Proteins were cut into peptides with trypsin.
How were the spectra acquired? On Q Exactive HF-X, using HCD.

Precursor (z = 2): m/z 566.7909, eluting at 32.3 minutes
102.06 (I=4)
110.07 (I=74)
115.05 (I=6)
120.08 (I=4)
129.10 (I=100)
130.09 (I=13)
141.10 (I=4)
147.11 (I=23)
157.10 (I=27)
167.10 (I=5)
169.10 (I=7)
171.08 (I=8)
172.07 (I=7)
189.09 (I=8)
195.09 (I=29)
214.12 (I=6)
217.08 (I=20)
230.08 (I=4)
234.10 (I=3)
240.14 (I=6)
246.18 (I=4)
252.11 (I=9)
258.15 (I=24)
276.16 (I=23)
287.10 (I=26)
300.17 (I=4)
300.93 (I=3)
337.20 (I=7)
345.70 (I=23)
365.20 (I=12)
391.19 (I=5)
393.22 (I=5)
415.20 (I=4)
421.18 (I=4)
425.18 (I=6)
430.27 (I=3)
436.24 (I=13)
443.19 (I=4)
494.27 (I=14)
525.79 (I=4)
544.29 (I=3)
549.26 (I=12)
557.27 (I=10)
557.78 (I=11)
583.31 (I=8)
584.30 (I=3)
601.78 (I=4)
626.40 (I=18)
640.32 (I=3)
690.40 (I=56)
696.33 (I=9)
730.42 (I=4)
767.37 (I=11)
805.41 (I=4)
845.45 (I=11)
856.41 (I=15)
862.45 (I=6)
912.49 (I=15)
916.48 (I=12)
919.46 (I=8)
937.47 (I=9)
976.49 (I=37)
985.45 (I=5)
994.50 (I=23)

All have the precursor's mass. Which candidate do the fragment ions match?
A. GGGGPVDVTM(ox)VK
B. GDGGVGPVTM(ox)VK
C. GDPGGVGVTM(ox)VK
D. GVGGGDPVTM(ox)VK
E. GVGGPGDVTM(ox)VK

Answer: D, GVGGGDPVTM(ox)VK.

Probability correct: 90%
Peak identities: 115.05 = internal GG; 129.10 = a2; 130.09 = y1-NH3; 147.11 = y1; 157.10 = b2; 172.07 = internal GGG; 214.12 = b3; 230.08 = internal GGD; 246.18 = y2; 287.10 = internal GGGD; 345.70 = y6++; 393.22 = y3; 415.20 = a6; 425.18 = b6-H2O; 430.27 = y4-CH4SO; 443.19 = b6; 494.27 = y4; 544.29 = internal PVTM(ox)V; 626.40 = y6-CH4SO; 690.40 = y6; 862.45 = y8; 912.49 = y10-CH4SO; 919.46 = y9; 976.49 = y10
Looks chimeric with: HGGIAFGTDEK/2 at m/z 566.28, with 195.09 = b2; 252.11 = b3; 276.16 = y2; 365.20 = b4; 391.19 = y3; 436.24 = b5; 549.26 = y5; 583.31 = b6; 696.33 = y6; 767.37 = y7; 856.41 = b9; 937.47 = y9; 985.45 = b10; 994.50 = y10